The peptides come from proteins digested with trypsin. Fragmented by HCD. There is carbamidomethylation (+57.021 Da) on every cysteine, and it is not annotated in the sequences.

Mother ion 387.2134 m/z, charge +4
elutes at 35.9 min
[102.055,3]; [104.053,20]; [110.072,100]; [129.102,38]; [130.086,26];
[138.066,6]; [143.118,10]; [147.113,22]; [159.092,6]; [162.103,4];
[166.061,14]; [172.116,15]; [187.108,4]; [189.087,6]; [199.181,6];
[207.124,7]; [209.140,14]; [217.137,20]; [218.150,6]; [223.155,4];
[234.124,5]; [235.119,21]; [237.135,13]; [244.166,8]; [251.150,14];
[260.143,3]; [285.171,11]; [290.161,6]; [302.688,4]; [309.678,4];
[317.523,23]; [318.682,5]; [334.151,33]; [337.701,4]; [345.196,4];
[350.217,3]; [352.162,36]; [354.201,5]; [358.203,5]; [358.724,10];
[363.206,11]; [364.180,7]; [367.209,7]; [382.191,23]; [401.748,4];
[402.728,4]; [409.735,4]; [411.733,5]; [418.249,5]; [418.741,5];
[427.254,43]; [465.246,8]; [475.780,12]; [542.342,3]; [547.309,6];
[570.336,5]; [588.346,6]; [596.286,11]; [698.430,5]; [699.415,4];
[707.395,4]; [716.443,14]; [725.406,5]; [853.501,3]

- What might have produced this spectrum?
  MLHVDPHQRLTAK
Confidence: very high
Alternative assignments: -

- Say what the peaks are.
  - y1, 147.11
- y2, 218.15
- y6, 716.44
- y6++, 358.72
- y7, 853.50
- y7++, 427.25
- y7+++, 285.17
- y8++, 475.78
- y8+++, 317.52
- b3, 382.19
- b5, 596.29
- y1-H2O, 129.10
- y1-NH3, 130.09
- y6-H2O, 698.43
- y6-NH3, 699.42
- y7-H2O++, 418.25
- y7-NH3++, 418.74
- b3-H2O, 364.18
- a2, 217.14
- int. PH-CO, 207.12
- int. HV-CO, 209.14
- int. LH-CO, 223.16
- int. PH, 235.12
- int. HV, 237.14
- int. LH, 251.15
- int. LHV, 350.22
- int. HVD, 352.16
- int. LHVD, 465.25
- imm M, 104.05
- imm H, 110.07

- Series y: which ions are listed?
  y1, y2, y6, y7 and y8.

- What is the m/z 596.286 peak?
  m/z 596.286 is assigned as b5, that is, the first 5 residues (MLHVD), charge 1+.

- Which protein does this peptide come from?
  Ribosomal protein S6 kinase alpha-1 (Rps6ka1, P18653), residues 644 to 656.